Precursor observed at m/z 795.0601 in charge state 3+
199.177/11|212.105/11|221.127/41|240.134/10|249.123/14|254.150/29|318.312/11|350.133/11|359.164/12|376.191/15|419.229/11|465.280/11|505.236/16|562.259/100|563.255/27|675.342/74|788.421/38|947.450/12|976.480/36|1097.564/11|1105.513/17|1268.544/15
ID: GTIFVNPGTEVYEGMIIGENSR, fairly confident, 90%
Modifications: none; Elemental formula: C104H163N27O35S; Cleavages seen: 8 of 21; Species: Streptococcus pneumoniae; Observed mass: 2382.158 Da
Fragment assignments: y3 = 376.191, y4 = 505.236, y5 = 562.259, y6 = 675.342, y7 = 788.421, y9 = 976.480, y10 = 1105.513, b4 = 419.229, y3-NH3 = 359.164, b3-H2O = 254.150, b11-H2O = 1097.564, YEG internal = 350.133

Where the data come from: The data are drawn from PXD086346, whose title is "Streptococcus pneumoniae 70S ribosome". The sample originates from Streptococcus pneumoniae TIGR4. Sample details: strain: TIGR4; material: purified 70S ribosome; extract: in-gel trypsin digest, three gel slices. The protease here was trypsin. Which instrument? Q Exactive HF.